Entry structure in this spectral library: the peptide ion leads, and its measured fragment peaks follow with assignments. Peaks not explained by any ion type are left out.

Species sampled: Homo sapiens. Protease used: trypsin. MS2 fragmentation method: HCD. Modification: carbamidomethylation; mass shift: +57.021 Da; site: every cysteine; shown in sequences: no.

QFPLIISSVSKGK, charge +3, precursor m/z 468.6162
120.081	27	immonium F
129.103	13	y(1)-H2O
147.113	5	y(1)
183.150	18	internal PL-CO
199.181	11	internal LI-CO
211.145	23	internal PL
216.135	4	internal SK
227.176	4	internal LI
248.140	34	a(2)
258.124	13	b(2)-H2O
259.108	9	b(2)-NH3
259.669	4	y(5)++
276.135	19	b(2)
303.185	11	y(6)++
324.230	12	internal PLI
346.701	28	y(7)++
356.162	14	b(3)-NH3
376.906	68	y(11)+++
403.243	29	y(8)++
419.263	34	y(4)
459.785	15	y(9)++
462.610	64	prec-H2O+++
462.945	66	prec-NH3+++
516.327	16	y(10)++
518.332	18	y(5)
564.855	100	y(11)++
581.347	43	b(5)-H2O
599.359	31	b(5)
605.367	32	y(6)
692.397	94	y(7)
805.481	29	y(8)
918.566	13	y(9)
Estimated probability: 99%

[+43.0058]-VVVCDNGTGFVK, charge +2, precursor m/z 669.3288
115.087	52	a(1)
120.081	11	immonium F
129.102	16	y(1)-H2O
130.086	13	y(1)-NH3
133.043	12	immonium C(cam)
143.081	100	b(1)
147.112	17	y(1)
171.149	33	internal VV-CO
199.144	16	internal VV
214.155	4	a(2)
242.149	67	b(2)
246.180	10	y(2)
260.106	4	internal VC
276.065	4	internal CD
341.216	5	b(3)
393.252	4	y(3)
450.269	14	y(4)
551.312	3	y(5)
608.336	11	y(6)
722.378	16	y(7)
820.380	5	y(8)-NH3
837.401	16	y(8)
980.419	4	y(9)-NH3
997.439	31	y(9)
1096.497	11	y(10)
Estimated probability: 99%